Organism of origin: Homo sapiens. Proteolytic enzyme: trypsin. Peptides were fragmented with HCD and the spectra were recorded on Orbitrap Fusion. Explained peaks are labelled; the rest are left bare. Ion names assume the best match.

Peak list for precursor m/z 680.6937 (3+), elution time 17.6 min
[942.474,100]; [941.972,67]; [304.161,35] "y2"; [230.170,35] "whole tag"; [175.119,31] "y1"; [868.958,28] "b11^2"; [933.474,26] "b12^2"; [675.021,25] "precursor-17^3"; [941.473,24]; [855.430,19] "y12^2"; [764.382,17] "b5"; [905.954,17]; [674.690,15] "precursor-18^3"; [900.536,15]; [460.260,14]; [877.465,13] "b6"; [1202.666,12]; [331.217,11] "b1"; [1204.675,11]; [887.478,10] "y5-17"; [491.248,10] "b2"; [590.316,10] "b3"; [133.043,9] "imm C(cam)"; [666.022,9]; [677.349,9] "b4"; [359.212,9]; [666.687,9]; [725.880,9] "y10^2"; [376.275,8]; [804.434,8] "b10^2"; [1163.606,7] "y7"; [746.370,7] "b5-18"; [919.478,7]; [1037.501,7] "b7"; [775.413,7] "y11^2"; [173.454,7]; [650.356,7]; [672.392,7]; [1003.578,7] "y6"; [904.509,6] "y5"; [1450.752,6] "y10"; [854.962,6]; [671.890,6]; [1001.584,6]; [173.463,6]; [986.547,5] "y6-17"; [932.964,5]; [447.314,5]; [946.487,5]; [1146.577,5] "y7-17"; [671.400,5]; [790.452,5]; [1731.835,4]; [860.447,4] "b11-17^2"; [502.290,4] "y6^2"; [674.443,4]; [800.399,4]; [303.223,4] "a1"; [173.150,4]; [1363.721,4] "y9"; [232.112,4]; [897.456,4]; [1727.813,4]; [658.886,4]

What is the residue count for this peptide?
Peptide length = 13 residues.

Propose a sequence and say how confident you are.
1) (tmt)-TC(cam)VSSLC(cam)VNK(tmt)EER: high
Probably co-isolated: (tmt)-ETPENLAK(tmt) (2+), giving y1 376.28, y2 447.31, b2 460.26, y4 674.44, b5 800.40, y6 900.54, y7 1001.58